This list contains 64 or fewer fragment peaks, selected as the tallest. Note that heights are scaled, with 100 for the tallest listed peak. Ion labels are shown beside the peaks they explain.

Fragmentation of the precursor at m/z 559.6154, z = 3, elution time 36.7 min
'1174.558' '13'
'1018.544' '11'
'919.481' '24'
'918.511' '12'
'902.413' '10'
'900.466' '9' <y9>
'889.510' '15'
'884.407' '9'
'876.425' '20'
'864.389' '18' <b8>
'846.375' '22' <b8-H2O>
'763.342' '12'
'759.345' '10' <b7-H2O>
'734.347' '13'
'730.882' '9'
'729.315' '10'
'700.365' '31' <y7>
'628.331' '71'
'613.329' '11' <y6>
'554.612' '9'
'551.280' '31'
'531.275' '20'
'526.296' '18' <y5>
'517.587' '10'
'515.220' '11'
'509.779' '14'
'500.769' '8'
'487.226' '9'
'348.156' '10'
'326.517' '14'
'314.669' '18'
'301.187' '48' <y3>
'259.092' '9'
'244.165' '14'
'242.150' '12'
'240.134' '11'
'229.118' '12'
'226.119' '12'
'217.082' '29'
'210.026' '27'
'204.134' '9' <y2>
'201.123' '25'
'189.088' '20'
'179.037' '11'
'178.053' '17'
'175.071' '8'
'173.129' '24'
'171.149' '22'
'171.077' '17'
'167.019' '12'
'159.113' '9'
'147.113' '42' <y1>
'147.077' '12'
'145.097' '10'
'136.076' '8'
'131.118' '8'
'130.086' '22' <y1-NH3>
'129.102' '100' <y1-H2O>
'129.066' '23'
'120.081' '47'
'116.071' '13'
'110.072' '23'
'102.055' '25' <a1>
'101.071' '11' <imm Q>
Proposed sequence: ERAMSTTSISSPQPGK
Confidence: 0.99
Competing matches: none
Mods: none
Chemical formula: C68H117N21O26S
Theoretical neutral mass: 1675.8199 Da
Intensity explained: 31%
Bonds covered: 8 of 15
Protein: Drebrin-like protein (DBNL, Q9UJU6)
Location: 265-280
Organism: Homo sapiens
Observed mass: 1675.824 Da
Residues whose order the peaks leave open: E1-T7, P12-Q13

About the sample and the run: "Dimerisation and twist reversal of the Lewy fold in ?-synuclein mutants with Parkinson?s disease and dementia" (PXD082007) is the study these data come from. Sample from Homo sapiens. Sample conditions: material: brain; extract: sarkosyl-insoluble fraction; clinical group: Parkinson's disease; method: label-free LC-MS/MS, Q Exactive Plus. Peptides were produced with trypsin as the protease. Ions fragmented via HCD.